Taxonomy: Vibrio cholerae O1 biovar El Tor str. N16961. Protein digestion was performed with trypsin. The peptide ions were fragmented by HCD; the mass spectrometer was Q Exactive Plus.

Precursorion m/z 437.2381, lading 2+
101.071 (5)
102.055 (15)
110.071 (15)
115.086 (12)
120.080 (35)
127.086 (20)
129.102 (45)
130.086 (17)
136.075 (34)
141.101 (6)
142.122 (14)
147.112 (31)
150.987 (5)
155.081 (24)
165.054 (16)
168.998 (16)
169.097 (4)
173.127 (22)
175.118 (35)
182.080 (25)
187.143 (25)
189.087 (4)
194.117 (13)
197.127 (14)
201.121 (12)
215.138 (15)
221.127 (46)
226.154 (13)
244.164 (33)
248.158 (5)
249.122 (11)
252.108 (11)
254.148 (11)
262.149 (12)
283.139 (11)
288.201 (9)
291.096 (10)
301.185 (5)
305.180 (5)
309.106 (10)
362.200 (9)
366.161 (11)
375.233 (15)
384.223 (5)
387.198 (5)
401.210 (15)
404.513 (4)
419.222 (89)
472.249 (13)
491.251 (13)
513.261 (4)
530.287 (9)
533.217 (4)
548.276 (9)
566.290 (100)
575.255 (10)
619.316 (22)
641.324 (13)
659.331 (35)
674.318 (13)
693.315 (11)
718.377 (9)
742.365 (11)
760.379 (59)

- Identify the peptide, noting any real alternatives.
  ITEQGTPK
Probability correct: 0.99

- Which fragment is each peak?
  * 147.11 = y1
* 244.16 = y2
* 530.29 = y5
* 659.33 = y6
* 760.38 = y7
* 215.14 = b2
* 129.10 = y1-H2O
* 130.09 = y1-NH3
* 226.15 = y2-H2O
* 384.22 = y4-H2O
* 513.26 = y5-NH3
* 641.32 = y6-H2O
* 742.37 = y7-H2O
* 197.13 = b2-H2O
* 187.14 = a2
* 101.07 = imm. Q
* 102.06 = imm. E

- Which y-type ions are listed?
  y1, y2, y5, y6 and y7.

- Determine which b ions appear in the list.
  b2.